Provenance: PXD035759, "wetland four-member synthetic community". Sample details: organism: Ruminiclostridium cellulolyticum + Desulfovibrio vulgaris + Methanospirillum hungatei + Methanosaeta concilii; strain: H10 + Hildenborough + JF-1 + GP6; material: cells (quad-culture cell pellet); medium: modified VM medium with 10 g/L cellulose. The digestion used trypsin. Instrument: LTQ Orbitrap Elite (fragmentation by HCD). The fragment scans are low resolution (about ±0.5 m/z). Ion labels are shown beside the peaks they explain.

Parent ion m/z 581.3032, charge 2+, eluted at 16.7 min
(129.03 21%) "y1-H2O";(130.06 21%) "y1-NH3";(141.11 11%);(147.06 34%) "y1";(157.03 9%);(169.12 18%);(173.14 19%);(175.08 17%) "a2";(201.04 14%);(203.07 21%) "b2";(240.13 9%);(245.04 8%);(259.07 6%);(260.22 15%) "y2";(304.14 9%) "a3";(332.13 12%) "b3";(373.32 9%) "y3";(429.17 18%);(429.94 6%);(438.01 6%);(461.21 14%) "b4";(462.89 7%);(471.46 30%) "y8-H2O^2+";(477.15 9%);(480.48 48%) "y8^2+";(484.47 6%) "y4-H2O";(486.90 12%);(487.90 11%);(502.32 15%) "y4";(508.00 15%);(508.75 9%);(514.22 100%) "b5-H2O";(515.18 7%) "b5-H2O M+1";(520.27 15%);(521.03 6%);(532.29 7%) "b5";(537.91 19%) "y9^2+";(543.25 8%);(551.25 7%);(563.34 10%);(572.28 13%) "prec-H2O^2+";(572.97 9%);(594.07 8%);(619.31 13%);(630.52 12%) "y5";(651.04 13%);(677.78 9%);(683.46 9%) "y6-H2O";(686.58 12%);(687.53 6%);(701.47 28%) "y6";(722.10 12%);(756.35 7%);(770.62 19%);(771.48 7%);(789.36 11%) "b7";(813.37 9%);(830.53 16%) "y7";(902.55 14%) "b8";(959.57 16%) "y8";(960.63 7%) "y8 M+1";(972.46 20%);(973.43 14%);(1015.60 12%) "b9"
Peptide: SDEEAKELLK - firm, 99%
PTMs: none; Theoretical neutral mass: 1160.5925 Da; Backbone bonds with an ion: 9 of 9; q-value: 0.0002; Precursor neutral mass: 1160.592 Da